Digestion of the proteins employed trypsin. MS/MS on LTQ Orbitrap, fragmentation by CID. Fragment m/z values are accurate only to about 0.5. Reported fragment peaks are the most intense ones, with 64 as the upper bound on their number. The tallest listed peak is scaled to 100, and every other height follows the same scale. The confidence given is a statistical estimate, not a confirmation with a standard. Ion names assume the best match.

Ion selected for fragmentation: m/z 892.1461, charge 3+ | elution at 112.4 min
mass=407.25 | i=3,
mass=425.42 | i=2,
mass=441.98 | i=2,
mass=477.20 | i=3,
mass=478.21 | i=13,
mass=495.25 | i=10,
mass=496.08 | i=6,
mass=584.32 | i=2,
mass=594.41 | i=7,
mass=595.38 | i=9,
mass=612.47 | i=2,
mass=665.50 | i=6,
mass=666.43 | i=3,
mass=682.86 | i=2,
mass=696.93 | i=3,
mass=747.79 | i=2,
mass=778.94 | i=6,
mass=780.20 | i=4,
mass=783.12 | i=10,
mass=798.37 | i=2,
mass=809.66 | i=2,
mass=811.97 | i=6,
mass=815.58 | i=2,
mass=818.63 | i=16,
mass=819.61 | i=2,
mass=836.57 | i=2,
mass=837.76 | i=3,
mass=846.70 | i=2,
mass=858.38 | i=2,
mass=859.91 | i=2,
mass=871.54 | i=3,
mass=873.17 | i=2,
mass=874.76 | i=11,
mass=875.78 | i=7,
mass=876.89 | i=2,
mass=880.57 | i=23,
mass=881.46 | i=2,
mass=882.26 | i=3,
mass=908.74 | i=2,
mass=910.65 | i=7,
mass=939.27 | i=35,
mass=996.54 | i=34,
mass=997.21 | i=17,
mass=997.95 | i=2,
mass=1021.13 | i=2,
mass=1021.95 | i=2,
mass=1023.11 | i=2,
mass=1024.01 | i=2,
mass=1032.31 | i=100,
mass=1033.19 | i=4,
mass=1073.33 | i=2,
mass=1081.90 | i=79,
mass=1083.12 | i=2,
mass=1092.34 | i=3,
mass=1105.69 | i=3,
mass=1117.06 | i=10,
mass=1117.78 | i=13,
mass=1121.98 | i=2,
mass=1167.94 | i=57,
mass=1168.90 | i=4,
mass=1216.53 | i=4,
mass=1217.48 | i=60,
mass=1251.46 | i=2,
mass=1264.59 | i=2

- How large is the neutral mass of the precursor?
  2673.416 Da, found by subtracting 1.00728 from the m/z and multiplying the difference by 3.

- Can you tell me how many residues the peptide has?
  Peptide length = 26 residues.

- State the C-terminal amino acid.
  The residue is arginine (R).

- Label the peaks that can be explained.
  696.93 y(12)++, 783.12 y(14)++ +AT, 818.63 y(15)++ +A, 874.76 y(16)++ +I, 910.65 y(17)++ +A, 939.27 y(18)++ +G, 996.54 y(19)++ +D, 1032.31 y(20)++ +A, 1081.90 y(21)++ +V, 1117.06 y(22)++ +A, 1167.94 y(23)++ +T, 1217.48 y(24)++ +V, 612.47 b(6), 798.37 b(8) +AD, 495.25 b(5)-H2O, 594.41 b(6)-H2O, 595.38 b(6)-NH3

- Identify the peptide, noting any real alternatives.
  QIVTAVADGAIAATAAEKYVAAERER - confident

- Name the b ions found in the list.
  b6 and b8.

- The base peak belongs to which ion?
  It is y(20)++ at m/z 1032.31: the last 20 residues (ADGAIAATAAEKYVAAERER), charge 2+.